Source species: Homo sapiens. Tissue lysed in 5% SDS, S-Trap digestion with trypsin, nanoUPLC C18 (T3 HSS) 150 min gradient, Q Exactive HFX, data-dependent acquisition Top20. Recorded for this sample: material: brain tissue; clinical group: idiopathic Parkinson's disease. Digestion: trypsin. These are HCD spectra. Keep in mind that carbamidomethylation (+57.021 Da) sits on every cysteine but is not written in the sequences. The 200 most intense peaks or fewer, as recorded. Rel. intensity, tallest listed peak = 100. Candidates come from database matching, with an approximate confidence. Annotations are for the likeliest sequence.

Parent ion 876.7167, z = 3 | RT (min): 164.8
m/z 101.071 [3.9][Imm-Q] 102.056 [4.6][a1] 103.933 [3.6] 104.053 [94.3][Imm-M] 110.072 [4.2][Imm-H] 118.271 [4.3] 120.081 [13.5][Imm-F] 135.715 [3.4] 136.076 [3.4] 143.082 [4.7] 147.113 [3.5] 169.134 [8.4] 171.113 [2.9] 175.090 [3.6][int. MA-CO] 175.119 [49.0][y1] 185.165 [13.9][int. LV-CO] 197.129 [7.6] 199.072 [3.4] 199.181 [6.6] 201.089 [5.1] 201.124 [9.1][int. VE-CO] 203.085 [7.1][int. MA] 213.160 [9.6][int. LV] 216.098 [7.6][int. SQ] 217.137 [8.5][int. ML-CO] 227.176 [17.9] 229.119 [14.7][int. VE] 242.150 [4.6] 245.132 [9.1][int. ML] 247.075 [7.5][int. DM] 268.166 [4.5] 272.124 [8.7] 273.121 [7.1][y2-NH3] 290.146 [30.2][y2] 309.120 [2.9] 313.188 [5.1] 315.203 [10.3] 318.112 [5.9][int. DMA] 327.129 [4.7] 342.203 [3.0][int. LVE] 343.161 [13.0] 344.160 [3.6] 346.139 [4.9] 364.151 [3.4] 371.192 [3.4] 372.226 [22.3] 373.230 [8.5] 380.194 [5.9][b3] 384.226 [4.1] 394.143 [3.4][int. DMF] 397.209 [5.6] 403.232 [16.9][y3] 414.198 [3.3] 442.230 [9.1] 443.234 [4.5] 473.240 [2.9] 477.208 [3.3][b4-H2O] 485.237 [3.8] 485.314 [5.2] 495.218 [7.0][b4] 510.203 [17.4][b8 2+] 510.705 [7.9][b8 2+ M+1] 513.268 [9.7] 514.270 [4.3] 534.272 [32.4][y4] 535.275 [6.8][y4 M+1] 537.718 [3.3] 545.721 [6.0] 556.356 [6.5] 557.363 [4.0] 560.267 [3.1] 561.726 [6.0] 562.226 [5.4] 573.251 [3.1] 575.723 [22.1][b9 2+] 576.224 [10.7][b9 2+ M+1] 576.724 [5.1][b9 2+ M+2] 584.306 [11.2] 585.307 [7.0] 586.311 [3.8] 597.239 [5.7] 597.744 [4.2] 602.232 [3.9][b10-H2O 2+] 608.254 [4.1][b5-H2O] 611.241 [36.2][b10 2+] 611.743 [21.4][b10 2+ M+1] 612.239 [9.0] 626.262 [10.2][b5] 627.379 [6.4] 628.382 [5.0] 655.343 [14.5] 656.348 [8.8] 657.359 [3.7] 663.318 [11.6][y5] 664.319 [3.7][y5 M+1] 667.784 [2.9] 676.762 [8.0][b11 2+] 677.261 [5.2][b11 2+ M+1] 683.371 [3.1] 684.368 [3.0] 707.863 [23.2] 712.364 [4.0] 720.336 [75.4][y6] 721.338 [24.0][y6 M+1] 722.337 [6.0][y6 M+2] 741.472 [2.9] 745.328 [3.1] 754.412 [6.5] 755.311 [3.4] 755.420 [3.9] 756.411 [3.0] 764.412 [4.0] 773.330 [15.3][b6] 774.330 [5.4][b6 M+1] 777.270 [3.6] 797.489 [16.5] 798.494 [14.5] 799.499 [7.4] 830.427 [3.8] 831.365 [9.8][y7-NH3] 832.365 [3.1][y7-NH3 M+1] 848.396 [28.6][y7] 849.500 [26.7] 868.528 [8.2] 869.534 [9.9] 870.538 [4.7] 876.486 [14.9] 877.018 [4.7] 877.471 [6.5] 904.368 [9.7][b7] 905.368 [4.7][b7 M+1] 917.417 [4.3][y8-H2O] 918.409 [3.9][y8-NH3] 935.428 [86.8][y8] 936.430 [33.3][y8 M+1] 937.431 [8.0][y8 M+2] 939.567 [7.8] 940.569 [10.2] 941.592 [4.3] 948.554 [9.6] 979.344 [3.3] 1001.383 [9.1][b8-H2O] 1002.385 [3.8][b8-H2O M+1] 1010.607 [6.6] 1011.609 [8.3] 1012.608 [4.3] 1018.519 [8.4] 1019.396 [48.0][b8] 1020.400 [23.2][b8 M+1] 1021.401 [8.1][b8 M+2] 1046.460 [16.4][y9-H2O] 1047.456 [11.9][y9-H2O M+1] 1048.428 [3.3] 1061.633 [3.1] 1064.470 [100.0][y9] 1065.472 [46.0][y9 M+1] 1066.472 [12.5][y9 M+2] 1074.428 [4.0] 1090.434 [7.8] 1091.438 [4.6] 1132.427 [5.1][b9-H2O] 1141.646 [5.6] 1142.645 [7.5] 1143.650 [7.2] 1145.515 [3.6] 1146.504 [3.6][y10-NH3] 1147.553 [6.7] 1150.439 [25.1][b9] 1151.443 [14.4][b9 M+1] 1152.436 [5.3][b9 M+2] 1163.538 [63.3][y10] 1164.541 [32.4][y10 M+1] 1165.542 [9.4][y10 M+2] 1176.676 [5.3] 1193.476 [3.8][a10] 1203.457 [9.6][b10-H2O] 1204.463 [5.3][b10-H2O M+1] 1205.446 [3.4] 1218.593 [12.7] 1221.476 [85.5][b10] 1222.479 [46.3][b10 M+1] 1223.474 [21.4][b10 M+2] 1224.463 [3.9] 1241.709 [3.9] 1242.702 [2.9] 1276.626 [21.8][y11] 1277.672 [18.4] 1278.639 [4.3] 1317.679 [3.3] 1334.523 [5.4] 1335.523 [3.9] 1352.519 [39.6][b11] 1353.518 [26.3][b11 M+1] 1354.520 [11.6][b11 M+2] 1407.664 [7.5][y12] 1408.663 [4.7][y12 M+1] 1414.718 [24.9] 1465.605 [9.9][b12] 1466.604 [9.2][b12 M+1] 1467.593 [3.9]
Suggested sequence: ELHDMFMDMAMLVESQGEMIDR
Certainty: very strong, 99%
Also possible: none found
Elemental formula: C109H174N28O37S5
Calculated mass: 2627.1198 Da
Precursor error: +3.2 ppm
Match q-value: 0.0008
Protein: Syntaxin-1A (STX1A, Q16623)
Location: 211-232
Organism: Homo sapiens
Measured neutral mass: 2627.128 Da
Probably co-isolated: AAEAVAAAVGTGATTAAVMAAAGIAAIGPAK (3+, m/z 875.48): b2 143.082, y1 147.113, b3 272.124, y3 315.203, b4 343.161, y4 372.226, b5 442.230, b6 513.268, b7 584.306, b8 655.343, b9 754.412, y9 797.489, y10 868.528, y11 939.567, y12 1010.607, y13 1141.646